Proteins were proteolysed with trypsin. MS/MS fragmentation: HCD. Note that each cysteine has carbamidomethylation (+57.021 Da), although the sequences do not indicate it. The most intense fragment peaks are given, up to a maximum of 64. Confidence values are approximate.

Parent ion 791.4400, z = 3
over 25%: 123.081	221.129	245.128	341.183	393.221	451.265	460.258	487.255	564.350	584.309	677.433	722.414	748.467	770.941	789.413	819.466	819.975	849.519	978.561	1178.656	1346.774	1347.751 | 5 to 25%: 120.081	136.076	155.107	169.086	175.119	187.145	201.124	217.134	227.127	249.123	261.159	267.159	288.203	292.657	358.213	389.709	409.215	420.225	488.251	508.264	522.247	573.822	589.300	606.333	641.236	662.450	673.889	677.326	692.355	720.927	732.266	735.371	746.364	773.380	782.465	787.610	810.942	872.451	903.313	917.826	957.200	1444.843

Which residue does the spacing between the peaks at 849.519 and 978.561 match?
It works out to 129.042, which fits glutamate (E) (residue mass 129.043).

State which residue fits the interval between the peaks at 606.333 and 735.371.
The gap amounts to 129.038; the matching residue is glutamate (E) at residue mass 129.043.

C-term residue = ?
That is arginine (R).

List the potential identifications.
TFPFIEPPPPASLETAILYLR
P(correct): 99%

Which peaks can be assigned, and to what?
120.081 [imm F], 136.076 [imm Y], 175.119 [y1], 201.124 [internal-SL], 217.134 [internal-FP-CO], 221.129 [a2], 245.128 [internal-FP], 249.123 [b2], 261.159 [internal-FI], 288.203 [y2], 358.213 [internal-PFI], 451.265 [y3], 460.258 [internal-PPPPA], 487.255 [internal-PFIE], 564.350 [y4], 584.309 [internal-PFIEP], 606.333 [b5], 673.889 [y12²⁺], 677.433 [y5], 722.414 [y13²⁺], 735.371 [b6], 748.467 [y6], 770.941 [y14²⁺], 819.466 [y15²⁺], 819.975 [y15²⁺ iso1], 849.519 [y7], 978.561 [y8], 1346.774 [y12]

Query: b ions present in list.
b2, b5 and b6.

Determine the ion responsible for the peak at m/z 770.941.
The signal at m/z 770.941 is annotated y14²⁺: the last 14 residues (PPPASLETAILYLR), charge 2+.